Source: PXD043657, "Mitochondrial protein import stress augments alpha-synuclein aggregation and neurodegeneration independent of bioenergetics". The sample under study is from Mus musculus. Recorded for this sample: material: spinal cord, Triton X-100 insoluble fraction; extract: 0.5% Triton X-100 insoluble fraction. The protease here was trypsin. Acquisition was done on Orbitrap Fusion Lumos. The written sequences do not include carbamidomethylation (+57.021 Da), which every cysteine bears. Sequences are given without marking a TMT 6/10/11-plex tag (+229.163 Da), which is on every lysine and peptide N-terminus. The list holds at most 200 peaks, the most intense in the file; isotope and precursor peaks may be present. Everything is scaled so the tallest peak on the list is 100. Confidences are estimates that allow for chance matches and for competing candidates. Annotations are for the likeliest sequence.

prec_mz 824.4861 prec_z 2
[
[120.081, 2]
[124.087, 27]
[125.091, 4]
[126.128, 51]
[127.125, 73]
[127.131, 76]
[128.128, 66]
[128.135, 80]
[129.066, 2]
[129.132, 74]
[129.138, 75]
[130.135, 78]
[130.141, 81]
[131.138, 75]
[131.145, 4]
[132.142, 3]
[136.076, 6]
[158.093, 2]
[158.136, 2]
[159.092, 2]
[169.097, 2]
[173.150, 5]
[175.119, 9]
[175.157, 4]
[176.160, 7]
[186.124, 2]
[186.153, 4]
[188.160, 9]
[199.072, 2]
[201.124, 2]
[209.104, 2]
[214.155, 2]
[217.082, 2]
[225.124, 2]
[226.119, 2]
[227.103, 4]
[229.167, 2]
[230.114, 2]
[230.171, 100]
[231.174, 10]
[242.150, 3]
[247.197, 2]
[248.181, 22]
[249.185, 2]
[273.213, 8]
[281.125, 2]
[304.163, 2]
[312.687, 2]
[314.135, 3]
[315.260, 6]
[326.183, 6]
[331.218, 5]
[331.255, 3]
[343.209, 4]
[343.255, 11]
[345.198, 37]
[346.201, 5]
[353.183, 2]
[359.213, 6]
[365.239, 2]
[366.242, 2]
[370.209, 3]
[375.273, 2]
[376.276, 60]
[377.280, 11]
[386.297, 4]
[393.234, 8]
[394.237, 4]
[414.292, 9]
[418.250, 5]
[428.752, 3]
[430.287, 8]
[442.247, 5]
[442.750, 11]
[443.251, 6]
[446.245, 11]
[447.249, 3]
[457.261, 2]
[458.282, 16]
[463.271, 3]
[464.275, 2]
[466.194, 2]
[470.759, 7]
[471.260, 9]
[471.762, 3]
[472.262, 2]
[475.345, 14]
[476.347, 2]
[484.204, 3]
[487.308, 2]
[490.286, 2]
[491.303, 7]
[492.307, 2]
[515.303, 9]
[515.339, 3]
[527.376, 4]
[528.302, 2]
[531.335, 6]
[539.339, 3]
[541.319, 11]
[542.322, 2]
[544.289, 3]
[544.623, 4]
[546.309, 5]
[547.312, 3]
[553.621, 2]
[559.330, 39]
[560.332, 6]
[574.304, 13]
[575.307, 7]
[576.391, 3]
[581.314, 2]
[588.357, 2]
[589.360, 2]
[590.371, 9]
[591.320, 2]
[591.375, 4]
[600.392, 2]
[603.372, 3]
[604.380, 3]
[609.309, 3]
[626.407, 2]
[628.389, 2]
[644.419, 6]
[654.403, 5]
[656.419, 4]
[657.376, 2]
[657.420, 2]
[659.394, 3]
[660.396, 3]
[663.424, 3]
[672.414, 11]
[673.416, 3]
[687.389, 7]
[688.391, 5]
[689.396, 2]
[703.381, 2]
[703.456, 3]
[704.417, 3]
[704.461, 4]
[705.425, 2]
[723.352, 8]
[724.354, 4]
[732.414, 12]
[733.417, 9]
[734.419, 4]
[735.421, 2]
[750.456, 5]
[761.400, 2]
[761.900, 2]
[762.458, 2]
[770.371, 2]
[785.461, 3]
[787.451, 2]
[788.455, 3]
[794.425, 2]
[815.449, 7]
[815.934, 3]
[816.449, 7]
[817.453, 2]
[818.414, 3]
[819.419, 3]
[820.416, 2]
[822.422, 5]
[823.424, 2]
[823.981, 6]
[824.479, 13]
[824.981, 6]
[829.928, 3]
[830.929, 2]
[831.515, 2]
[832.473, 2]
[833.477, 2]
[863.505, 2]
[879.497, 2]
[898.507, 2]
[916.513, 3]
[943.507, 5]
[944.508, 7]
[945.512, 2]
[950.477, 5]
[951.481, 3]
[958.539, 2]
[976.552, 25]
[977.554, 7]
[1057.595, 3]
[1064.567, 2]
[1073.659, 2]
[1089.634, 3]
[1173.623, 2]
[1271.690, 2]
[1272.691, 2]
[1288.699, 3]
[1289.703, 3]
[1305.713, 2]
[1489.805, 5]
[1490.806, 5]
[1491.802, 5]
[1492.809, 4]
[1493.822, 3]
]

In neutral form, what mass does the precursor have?
1646.958 Da, found by subtracting 1.00728 from the m/z and multiplying the difference by 2.

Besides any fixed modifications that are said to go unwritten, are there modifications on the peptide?
No, nothing to report.

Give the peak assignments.
126.128 is reporter | 127.125 is reporter | 127.131 is reporter | 128.128 is reporter | 128.135 is reporter | 129.132 is reporter | 129.138 is reporter | 130.135 is reporter | 130.141 is reporter | 131.138 is reporter | 131.145 is reporter | 132.142 is reporter M+1 | 230.171 is whole tag | 231.174 is whole tag M+1 | 314.135 is int(PES) | 345.198 is b1 | 346.201 is b1 M+1 | 376.276 is y1 | 377.280 is y1 M+1 | 430.287 is a2 | 458.282 is b2 | 475.345 is y2 | 476.347 is y2 M+1 | 531.335 is a3 | 541.319 is b3-18 | 542.322 is b3-18 M+1 | 559.330 is b3 | 560.332 is b3 M+1 | 576.391 is y3 | 644.419 is a4 | 654.403 is b4-18 | 663.424 is y4 | 672.414 is b4 | 673.416 is b4 M+1 | 750.456 is y5 | 824.479 is p^2 | 824.981 is p^2 M+1 | 879.497 is y6 | 898.507 is b6 | 958.539 is y7-18 | 976.552 is y7 | 977.554 is y7 M+1 | 1089.634 is y8 | 1173.623 is b9

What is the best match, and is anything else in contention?
DLTIPESSTVK - 0.99
Probable co-eluting peptide: DTQLQQIVDK/2 at m/z 823.48, with 446.245 is b2 | 491.303 is y2 | 574.304 is b3 | 590.371 is y3 | 687.389 is b4 | 703.456 is y4 | 815.449 is b5 | 831.515 is y5 | 943.507 is b6